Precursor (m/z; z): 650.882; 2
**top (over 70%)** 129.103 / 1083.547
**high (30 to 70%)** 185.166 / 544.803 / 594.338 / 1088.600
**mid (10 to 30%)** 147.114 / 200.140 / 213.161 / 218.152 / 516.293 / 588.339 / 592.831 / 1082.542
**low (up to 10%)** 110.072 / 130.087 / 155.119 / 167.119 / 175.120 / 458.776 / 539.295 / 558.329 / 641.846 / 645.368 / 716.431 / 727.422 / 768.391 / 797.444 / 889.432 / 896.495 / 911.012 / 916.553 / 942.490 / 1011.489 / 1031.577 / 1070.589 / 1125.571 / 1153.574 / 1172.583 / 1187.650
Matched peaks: 129.103 y1-18 | 1088.600 y10 | 185.166 a2 | 544.803 y10^2 | 594.338 y11^2 | 147.114 y1 | 200.140 int(KA) | 213.161 b2 | 516.293 y9^2 | 588.339 y5 | 916.553 y8 | 1031.577 y9 | 716.431 y6 | 458.776 y8^2 | 130.087 y1-17 | 1070.589 y10-18
Interpretation: IVGN[Deamidated]SIKAEQLK
Confidence in the match: confident, 99%
Close rivals: none close
Modified residues: deamidation on N4
Theoretical neutral mass: 1299.7398 Da
Backbone bonds with an ion: 7 of 11
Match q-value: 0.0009
Precursor neutral mass: 1299.749 Da
Residues whose order the peaks leave open: S5-I6, A8-L11

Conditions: Experimental condition: material: cells; genotype: wild type; treatment: electron donor: ethanol; dose: 20 mM; medium: sulfate basal medium with cobalt and vitamin B12; time: mid-exponential phase. Peptides were produced with trypsin as the protease. Fragmentation by HCD; spectra measured on Orbitrap Exploris 480.